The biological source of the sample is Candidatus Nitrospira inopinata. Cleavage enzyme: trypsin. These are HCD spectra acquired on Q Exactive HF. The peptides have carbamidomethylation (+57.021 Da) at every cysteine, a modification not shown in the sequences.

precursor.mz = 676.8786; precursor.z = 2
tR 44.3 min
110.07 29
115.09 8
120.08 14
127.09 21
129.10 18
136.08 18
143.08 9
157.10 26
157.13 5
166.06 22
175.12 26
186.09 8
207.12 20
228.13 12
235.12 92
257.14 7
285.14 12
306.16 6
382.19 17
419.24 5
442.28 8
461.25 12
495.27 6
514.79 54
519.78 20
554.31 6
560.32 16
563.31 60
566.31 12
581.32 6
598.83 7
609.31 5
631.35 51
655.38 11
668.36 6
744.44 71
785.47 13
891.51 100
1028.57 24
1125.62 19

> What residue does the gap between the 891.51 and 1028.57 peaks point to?
Between the peaks lies a gap of 137.06, matching histidine (H), for which the residue mass is 137.06.

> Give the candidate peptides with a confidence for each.
[+43.0058]-LAPHFIAVANTR (90%)

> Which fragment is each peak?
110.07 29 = H immonium
115.09 8 = n/a
120.08 14 = F immonium
127.09 21 = n/a
129.10 18 = a1
136.08 18 = n/a
143.08 9 = n/a
157.10 26 = b1
157.13 5 = n/a
166.06 22 = n/a
175.12 26 = y1
186.09 8 = internal AN
207.12 20 = internal PH-CO
228.13 12 = b2
235.12 92 = internal PH
257.14 7 = internal HF-CO
285.14 12 = internal HF
306.16 6 = internal APH
382.19 17 = internal PHF
419.24 5 = n/a
442.28 8 = n/a
461.25 12 = y4
495.27 6 = internal PHFI
514.79 54 = y9^2
519.78 20 = n/a
554.31 6 = y10-H2O^2
560.32 16 = y5
563.31 60 = y10^2
566.31 12 = internal PHFIA
581.32 6 = a5
598.83 7 = y11^2
609.31 5 = b5
631.35 51 = y6
655.38 11 = n/a
668.36 6 = p-NH3^2
744.44 71 = y7
785.47 13 = n/a
891.51 100 = y8
1028.57 24 = y9
1125.62 19 = y10